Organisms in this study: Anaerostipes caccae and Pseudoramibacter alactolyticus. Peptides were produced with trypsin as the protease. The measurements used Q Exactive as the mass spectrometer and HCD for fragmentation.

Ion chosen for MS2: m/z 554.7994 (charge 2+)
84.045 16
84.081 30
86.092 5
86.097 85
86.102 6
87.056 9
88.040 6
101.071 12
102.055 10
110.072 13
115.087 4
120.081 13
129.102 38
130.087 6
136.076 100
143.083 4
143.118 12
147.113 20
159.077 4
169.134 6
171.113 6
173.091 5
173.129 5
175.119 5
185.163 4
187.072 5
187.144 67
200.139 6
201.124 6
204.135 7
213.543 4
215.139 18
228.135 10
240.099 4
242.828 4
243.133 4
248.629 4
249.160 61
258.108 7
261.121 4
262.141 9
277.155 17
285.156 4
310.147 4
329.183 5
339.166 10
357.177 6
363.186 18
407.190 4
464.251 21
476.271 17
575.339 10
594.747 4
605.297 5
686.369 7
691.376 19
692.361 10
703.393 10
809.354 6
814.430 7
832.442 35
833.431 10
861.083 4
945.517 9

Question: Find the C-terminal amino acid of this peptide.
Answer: Residue: lysine (K).

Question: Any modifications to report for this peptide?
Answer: None.

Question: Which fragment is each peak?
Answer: imm. Y (136.08); imm. L/I (86.10); internal IT-CO (187.14); a2 (249.16); y1-H2O (129.10); y7 (832.44); imm. K-NH3 (84.08); y1 (147.11); y3 (363.19); internal IT (215.14); b2 (277.16); y4 (476.27); imm. E-H2O (84.05); imm. Q (101.07); y5 (575.34); y6 (703.39); imm. E (102.06); internal EQV-H2O (339.17); internal QV (228.14); y8 (945.52); y2 (262.14); y7-H2O (814.43); y6-NH3 (686.37); internal EQ (258.11); y1-NH3 (130.09); internal QV-CO (200.14); imm. D (88.04); internal EQV (357.18); internal EQ-H2O (240.10); internal LE (243.13)

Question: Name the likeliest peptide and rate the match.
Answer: YLEQVITDK (prob. 99%)

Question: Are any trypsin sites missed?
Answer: The peptide contains none.

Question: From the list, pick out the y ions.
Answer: y1, y2, y3, y4, y5, y6, y7 and y8.

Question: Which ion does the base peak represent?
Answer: The identity of the m/z 136.076 peak is imm. Y: the immonium ion of tyrosine.